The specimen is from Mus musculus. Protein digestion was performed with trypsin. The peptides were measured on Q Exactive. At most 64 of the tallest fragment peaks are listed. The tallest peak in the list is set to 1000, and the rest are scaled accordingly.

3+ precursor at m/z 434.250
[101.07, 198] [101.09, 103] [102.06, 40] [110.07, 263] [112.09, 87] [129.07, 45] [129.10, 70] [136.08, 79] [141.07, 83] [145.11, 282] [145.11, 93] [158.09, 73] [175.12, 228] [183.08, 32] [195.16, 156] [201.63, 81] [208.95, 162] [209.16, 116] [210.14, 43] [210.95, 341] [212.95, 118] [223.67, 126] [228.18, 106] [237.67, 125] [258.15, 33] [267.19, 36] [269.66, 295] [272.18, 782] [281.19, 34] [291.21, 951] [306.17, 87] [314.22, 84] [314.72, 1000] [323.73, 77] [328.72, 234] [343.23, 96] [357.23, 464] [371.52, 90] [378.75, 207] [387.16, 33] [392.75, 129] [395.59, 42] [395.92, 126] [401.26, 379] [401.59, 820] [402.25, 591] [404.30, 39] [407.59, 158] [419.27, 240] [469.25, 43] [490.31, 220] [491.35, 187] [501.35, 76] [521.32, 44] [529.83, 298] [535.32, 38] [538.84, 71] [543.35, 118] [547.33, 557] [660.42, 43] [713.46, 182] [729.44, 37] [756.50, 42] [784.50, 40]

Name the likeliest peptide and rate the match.
1. (+144.10)-K(+144.10)GS(+79.97)LGAQK(+144.10) - 0.99

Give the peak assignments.
101.07 (imm(Q)), 129.07 (int. GA), 145.11 (intact tag), 201.63 (y2-NH3(2+)), 209.16 (b1(2+)), 210.14 (y2(2+)), 237.67 (b2(2+)), 272.18 (b3-H3PO4(2+)), 291.21 (y1), 328.72 (b4-H3PO4(2+)), 357.23 (b5-H3PO4(2+)), 392.75 (b6-H3PO4(2+)), 401.26 (y2-H2O), 401.59 (prec-H3PO4(3+)), 402.25 (y2-NH3), 419.27 (y2), 490.31 (y3), 543.35 (b3-H3PO4), 547.33 (y4), 660.42 (y5), 713.46 (b5-H3PO4), 729.44 (y6-H3PO4), 784.50 (b6-H3PO4)

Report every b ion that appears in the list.
b1 and b2.

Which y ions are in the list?
y1, y2, y3, y4 and y5.

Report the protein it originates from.
ADP-ribosylation factor GTPase-activating protein 3 (Arfgap3, Q9D8S3), residues 229 to 236.

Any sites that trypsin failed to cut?
Yes, 1: after K1.